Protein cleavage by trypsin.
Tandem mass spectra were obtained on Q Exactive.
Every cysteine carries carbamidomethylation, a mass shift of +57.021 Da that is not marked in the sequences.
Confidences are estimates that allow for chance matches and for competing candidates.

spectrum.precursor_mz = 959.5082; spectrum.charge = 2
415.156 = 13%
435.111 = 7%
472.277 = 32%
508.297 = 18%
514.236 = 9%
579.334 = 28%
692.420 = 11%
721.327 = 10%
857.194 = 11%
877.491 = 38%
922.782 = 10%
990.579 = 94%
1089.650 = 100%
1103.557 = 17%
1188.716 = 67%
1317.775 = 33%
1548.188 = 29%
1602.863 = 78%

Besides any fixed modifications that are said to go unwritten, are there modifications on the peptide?
No reportable modification.

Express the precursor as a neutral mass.
1917.002 Da; that is (m/z − 1.00728) times 2.

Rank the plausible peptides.
DTVGGGNEVVLNALAGYLR
How sure: 99%
Alternative assignments: none close

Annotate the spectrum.
508.297: y4
579.334: y5
692.420: y6
877.491: y8
990.579: y9
1089.650: y10
1188.716: y11
1317.775: y12
1602.863: y16

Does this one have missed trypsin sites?
Zero missed sites.